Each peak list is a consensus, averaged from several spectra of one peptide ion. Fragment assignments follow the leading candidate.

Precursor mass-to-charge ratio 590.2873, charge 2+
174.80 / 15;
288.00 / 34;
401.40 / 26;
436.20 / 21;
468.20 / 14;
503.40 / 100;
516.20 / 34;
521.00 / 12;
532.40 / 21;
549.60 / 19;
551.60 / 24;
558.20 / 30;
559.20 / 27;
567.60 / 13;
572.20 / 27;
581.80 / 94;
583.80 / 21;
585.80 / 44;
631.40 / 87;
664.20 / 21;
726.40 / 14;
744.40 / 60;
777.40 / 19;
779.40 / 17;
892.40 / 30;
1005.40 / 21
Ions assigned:
174.80: b2 or y1
288.00: y2
401.40: y3
436.20: b4
503.40: y8++
516.20: y4
631.40: y5
664.20: b6
726.40: y6-H2O
744.40: y6
779.40: b7
892.40: b8
1005.40: y8 or b9
What it could be: {"SSNM(+15.99)LDDILR": "very strong"}
Chemical formula: C47H82N14O19S
Calculated mass: 1178.5601 Da
Intensity explained: 57%

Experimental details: The sample was sourced from Danio rerio. Peptides were fragmented with CID. Fragment m/z values are accurate only to about 0.5.